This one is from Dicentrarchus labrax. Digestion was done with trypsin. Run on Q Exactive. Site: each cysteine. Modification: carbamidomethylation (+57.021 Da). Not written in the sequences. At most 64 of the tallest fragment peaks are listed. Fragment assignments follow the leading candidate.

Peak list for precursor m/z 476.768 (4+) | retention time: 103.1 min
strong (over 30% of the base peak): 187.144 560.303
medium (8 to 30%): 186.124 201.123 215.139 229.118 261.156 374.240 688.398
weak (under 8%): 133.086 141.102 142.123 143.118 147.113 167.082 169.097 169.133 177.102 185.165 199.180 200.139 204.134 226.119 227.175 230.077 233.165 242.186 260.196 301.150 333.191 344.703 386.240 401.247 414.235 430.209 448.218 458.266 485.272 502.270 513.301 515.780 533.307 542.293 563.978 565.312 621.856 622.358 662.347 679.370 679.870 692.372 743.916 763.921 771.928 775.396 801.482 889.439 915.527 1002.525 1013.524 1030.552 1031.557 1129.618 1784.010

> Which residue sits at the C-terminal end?
Lysine (K).

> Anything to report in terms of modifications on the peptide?
The answer is no.

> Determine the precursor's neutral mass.
1903.043 Da = 4 × (m/z − 1.00728).

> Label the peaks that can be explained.
y1+: 147.113
y2-H2O+: 186.124
a2+: 187.144
internal DL-CO: 201.123
y2+: 204.134
b2+: 215.139
internal DL: 229.118
internal DN: 230.077
internal LK: 242.186
y3+: 261.156
internal GKD: 301.150
internal FGK: 333.191
y7++: 344.703
y4+: 374.240
y8++: 401.247
internal GKDL: 414.235
internal FGKD: 448.218
y9++: 458.266
y5-H2O+: 485.272
y10++: 515.780
y6-H2O+: 542.293
y6+: 560.303
y16+++: 563.978
y11++: 565.312
y12++: 621.856
y12++ M+1: 622.358
b6+: 662.347
y13++: 679.370
y13++ M+1: 679.870
y7+: 688.398
y15++: 771.928
y8+: 801.482
y9+: 915.527
y10-NH3+: 1013.524
y10+: 1030.552
y10+ M+1: 1031.557
y11+: 1129.618

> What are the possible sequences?
TLFGKDLVDNLKGELGGK, firm

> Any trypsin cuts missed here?
Cleavage did not occur after K5 and K12; the total is 2.

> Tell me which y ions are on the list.
y1, y2, y3, y4, y6, y7, y8, y9, y10, y11, y12, y13, y15 and y16.

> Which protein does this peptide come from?
Annexin (anxa5b, A0A8C4I3K7), residues 59 to 76.